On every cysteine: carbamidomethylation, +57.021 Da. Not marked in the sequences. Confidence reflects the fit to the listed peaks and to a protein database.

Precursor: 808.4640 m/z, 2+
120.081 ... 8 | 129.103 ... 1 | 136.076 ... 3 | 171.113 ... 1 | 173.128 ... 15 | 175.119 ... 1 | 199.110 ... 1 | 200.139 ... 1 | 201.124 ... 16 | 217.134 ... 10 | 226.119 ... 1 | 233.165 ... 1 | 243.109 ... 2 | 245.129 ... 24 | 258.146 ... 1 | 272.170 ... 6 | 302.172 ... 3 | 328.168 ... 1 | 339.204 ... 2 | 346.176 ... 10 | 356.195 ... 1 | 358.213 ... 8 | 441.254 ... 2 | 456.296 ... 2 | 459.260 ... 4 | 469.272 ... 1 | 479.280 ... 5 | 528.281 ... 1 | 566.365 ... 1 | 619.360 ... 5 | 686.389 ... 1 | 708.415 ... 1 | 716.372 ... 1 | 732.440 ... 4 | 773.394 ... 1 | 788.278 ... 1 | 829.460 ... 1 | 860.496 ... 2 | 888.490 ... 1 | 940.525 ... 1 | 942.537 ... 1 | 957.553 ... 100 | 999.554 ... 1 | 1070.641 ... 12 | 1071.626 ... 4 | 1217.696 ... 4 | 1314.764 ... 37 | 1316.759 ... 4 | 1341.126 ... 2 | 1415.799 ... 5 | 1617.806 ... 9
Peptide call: TVTPFLPQLYALPR (0.99)
Modified residues: none
Theoretical neutral mass: 1614.9134 Da
Mass error: +0.1 ppm
Matched intensity: 88%
Bonds covered: 11 of 13
From protein: DUF1295-domain-containing protein (SMACR_00167, A0A8S8ZFG2)
Position in protein: 24-37
What each peak is:
120.081,F immonium
136.076,Y immonium
171.113,TP-CO internal
173.128,a_2
175.119,y_1
199.110,TP internal
201.124,b_2
217.134,PF-CO internal
226.119,PQ internal
245.129,PF internal
272.170,y_2
302.172,b_3
328.168,TPF-H2O internal
339.204,LPQ internal
346.176,TPF internal
358.213,PFL internal
456.296,y_4
459.260,TPFL internal
479.280,y_8^2
528.281,b_5-H2O
619.360,y_5
686.389,PQLYAL internal
708.415,y_12^2
732.440,y_6
860.496,y_7
940.525,y_8-NH3
957.553,y_8
1070.641,y_9
1217.696,y_10
1314.764,y_11
1415.799,y_12

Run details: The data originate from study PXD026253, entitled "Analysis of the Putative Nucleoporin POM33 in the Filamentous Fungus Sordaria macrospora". Species sampled: Sordaria macrospora. Sample conditions: material: mycelium; medium: biomalt maize medium (BMM), liquid; time: 3 days growth; extract: anti-TagRFP-T pulldown, in-gel tryptic digest. The protease here was trypsin. The measurements were made on Q Exactive HF. The software merged each recognised isotope cluster into one peak at charge 1.